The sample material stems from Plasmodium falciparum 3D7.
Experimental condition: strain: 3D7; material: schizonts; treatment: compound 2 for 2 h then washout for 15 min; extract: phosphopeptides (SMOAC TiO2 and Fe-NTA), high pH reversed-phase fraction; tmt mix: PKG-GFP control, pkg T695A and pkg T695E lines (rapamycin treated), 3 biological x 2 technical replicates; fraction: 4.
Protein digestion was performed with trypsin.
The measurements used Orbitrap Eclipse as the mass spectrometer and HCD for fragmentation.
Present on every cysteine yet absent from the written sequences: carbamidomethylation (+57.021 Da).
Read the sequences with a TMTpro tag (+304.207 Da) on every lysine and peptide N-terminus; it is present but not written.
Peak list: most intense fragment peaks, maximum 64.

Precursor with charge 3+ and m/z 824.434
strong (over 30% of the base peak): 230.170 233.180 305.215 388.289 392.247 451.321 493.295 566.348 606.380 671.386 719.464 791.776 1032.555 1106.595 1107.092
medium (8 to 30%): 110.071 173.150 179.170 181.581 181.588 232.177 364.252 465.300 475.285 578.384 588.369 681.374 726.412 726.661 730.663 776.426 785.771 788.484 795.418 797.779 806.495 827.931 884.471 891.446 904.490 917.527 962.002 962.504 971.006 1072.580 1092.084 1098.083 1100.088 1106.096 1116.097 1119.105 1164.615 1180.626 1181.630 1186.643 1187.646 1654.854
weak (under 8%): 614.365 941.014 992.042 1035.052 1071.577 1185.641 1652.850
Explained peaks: y1 +K (451.321), y2 +D (566.348), y3 +D (681.374), y4 +N (795.418), y5(2+) +K (614.365), y6(2+) +N (671.386), b1 +S (392.247), b2 +T (493.295), b3 +L (606.380), b4 +L (719.464), y9-H3PO4 (1654.854), y9-H3PO4(2+) (827.931), y10-H3PO4(2+) (884.471), y11-H3PO4(2+) (941.014), b2-H2O (475.285), b3-H2O (588.369), b5-H3PO4 (788.484), b6-H3PO4 (917.527), b7-H3PO4 (1032.555), b11-H3PO4(2+) (904.490), b12-H3PO4(2+) (962.002), a1 (364.252), a2 (465.300), a3 (578.384), precursor-H3PO4(3+) (791.776), int(DNKN) (776.426), cleaved tag (305.215), b12-H3PO4(2+)+i (962.504)
Top candidate: STLLS(ph)EDNKNDDK (prob. 99%)
PTMs: phosphorylation on S5 | Formula: C83[13C]21H175N20[15N]6O39P | Monoisotopic mass: 2470.2774 Da | Bonds covered: 10 of 12 | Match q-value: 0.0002 | Protein match: Ribonuclease, putative (PF3D7_0615400, C6KSZ5) | Location: 137-149 | Protein's organism: Plasmodium falciparum | Neutral mass: 2470.280 Da | Residues whose order the peaks leave open: S5-D7